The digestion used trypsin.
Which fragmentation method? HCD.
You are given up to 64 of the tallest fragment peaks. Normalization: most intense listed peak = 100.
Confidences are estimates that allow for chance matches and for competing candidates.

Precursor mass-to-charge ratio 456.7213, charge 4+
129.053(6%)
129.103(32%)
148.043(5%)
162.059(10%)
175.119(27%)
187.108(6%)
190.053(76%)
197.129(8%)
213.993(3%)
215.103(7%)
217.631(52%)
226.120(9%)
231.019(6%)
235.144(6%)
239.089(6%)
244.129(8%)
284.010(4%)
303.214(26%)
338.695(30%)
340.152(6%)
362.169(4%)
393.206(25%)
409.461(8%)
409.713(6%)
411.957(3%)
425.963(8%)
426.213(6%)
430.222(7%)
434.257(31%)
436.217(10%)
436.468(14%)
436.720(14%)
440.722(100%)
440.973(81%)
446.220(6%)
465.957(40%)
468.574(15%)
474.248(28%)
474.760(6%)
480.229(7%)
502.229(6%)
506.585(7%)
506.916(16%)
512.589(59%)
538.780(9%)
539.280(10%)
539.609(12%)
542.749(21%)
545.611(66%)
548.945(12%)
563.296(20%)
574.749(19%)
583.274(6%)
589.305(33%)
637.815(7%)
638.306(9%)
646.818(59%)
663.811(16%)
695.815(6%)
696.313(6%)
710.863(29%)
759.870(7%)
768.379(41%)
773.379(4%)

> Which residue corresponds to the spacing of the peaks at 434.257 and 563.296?
Gap 129.039: glutamate (E), residue mass 129.043.

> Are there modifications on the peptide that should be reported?
Yes, the peptide is modified: acetylation on the N-terminus and oxidation on M1.

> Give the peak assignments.
175.119 [y1 +R], 303.214 [y2 +K], 434.257 [y3 +M], 217.631 [y3^2+], 563.296 [y4 +E], 338.695 [y5^2+ +I], 538.780 [y8^2+ +ERD], 589.305 [y9^2+ +T], 393.206 [y9^3+], 646.818 [y10^2+ +D], 710.863 [y11^2+ +K], 474.248 [y11^3+], 768.379 [y12^2+ +D], 512.589 [y12^3+], 545.611 [y13^3+ +V], 409.461 [y13^4+], 190.053 [b1 +(ac)-M(ox)], 574.749 [b9^2+], 695.815 [b11^2+ +IE], 637.815 [y10-H2O^2+], 638.306 [y10-NH3^2+], 759.870 [y12-NH3^2+], 340.152 [b3-CH4SO], 583.274 [b5-CH4SO], 162.059 [a1], 440.722 [parent-CH4SO^4+], 187.108 [VD-CO internal], 215.103 [VD internal], 244.129 [DK internal], 502.229 [DTER internal], 409.713 [y13^4+ iso1], 440.973 [parent-CH4SO^4+ iso1], 539.280 [y8^2+ iso1], 696.313 [b11^2+ iso1]

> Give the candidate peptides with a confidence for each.
(ac)-M(ox)VDKDTERDIEMKR
ID confidence: firm